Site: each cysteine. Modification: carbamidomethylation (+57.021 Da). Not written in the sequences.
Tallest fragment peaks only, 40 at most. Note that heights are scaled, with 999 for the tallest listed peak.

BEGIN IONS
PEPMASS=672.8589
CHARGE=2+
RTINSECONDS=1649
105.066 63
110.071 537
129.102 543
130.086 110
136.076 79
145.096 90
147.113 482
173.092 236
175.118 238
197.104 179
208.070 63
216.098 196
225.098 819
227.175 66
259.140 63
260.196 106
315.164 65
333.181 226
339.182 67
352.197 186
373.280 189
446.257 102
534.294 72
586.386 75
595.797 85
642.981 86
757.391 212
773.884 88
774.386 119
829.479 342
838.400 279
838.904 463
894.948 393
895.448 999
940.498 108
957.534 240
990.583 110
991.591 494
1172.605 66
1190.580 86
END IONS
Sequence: ATSQQNENVIIK
Confidence: 99%
Other candidates: none
Mods: none; Elemental formula: C56H97N17O21; Monoisotopic mass: 1343.7045 Da; Matched intensity: 29%; Backbone bonds with an ion: 7 of 11; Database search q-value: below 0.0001; Organism: Nasonia vitripennis; Order not fixed by the main ion series: A1-T2, S3-Q4, N6-E7, N8-V9
Peak identities:
* 129.102 = y1-H2O+
* 130.086 = y1-NH3+
* 145.096 = a2+
* 147.113 = y1+
* 173.092 = b2+
* 260.196 = y2+
* 373.280 = y3+
* 534.294 = y9-H2O++
* 586.386 = y5+
* 829.479 = y7+
* 940.498 = y8-NH3+
* 957.534 = y8+

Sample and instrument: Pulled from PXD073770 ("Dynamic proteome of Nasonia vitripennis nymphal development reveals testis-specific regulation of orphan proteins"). Source species: Nasonia vitripennis. The proteins were cleaved with trypsin. Measured on Q Exactive HF.